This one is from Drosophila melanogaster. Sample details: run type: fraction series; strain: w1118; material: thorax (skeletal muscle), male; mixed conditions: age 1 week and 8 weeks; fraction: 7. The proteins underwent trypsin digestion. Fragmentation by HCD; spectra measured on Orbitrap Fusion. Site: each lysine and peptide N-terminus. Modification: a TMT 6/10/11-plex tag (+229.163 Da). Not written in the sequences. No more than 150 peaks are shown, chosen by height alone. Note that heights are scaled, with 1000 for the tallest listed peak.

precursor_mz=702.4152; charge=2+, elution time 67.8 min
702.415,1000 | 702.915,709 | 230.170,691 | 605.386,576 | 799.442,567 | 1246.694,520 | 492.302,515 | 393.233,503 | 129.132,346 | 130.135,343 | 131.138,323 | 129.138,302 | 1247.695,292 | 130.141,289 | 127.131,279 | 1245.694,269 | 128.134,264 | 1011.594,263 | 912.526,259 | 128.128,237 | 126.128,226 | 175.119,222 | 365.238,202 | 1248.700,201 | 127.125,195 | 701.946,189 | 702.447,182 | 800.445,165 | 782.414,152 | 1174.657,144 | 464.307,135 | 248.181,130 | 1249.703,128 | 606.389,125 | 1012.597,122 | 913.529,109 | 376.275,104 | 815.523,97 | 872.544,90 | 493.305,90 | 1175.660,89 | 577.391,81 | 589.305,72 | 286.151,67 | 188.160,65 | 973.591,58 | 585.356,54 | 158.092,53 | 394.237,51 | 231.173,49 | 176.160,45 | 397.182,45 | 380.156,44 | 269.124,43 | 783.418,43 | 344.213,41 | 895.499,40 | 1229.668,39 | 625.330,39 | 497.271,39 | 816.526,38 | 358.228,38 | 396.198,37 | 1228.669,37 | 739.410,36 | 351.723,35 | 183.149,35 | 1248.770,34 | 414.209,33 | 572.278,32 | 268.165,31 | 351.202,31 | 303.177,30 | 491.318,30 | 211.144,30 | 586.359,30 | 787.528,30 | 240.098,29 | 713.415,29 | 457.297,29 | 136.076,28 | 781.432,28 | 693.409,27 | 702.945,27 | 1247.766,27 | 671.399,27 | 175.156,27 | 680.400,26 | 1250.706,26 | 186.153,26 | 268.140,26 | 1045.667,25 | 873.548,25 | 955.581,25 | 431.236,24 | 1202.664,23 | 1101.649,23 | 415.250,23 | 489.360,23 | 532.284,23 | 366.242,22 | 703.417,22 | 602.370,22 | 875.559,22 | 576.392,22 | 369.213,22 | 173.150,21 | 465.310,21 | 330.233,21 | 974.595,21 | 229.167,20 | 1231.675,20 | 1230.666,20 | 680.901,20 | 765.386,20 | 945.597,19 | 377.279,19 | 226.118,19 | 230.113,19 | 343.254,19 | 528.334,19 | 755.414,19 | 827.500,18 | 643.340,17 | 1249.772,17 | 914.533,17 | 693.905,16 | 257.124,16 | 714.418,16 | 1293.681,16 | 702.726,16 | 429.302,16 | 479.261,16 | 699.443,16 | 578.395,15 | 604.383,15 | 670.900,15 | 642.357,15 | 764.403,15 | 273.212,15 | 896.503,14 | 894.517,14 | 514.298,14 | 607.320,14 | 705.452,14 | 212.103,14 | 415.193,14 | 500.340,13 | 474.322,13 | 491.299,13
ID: YVLPLGTQQR
Probability: 99%
Modifications: only the fixed ones; Precursor error: +1.6 ppm; Cleavages seen: 8 of 9; Protein match: Heat shock protein 26 (Hsp26, P02517); Residues: 33-42; Protein's organism: Drosophila melanogaster; Residues whose order the peaks leave open: P4-L5
Annotated peaks: 126.128 (reporter), 127.125 (reporter), 127.131 (reporter), 128.128 (reporter), 128.134 (reporter), 129.132 (reporter), 129.138 (reporter), 130.135 (reporter), 130.141 (reporter), 131.138 (reporter), 136.076 (Y immonium), 158.092 (y1-NH3), 175.119 (y1), 183.149 (LP-CO internal), 211.144 (LP internal), 212.103 (TQ-H2O internal), 230.113 (TQ internal), 230.170 (whole tag), 231.173 (whole tag 13C), 257.124 (QQ internal), 268.165 (PLG internal), 286.151 (y2-NH3), 303.177 (y2), 365.238 (a1), 366.242 (a1 13C), 369.213 (PLGT internal), 393.233 (b1), 394.237 (b1 13C), 414.209 (y3-NH3), 415.193 (GTQQ internal), 431.236 (y3), 464.307 (a2), 465.310 (a2 13C), 492.302 (b2), 493.305 (b2 13C), 497.271 (PLGTQ internal), 532.284 (y4), 572.278 (y5-NH3), 577.391 (a3), 578.395 (a3 13C), 589.305 (y5), 605.386 (b3), 606.389 (b3 13C), 625.330 (PLGTQQ internal), 693.409 (prec-H2O++), 693.905 (prec-H2O++ 13C), 702.415 (prec++), 702.915 (prec++ 13C), 703.417 (prec++ 13C2), 781.432 (y7-H2O), 782.414 (y7-NH3), 783.418 (y7-NH3 13C), 787.528 (a5), 799.442 (y7), 800.445 (y7 13C), 815.523 (b5), 816.526 (b5 13C), 872.544 (b6), 873.548 (b6 13C), 894.517 (y8-H2O), 895.499 (y8-NH3), 896.503 (y8-NH3 13C), 912.526 (y8), 945.597 (a7), 955.581 (b7-H2O), 973.591 (b7), 974.595 (b7 13C), 1011.594 (y9), 1012.597 (y9 13C), 1101.649 (b8)
Looks chimeric with: QGLGLQSLK/2 at m/z 701.45, with 376.275 (y1), 415.250 (b2), 489.360 (y2), 528.334 (b3), 576.392 (y3), 585.356 (b4), 913.529 (b7)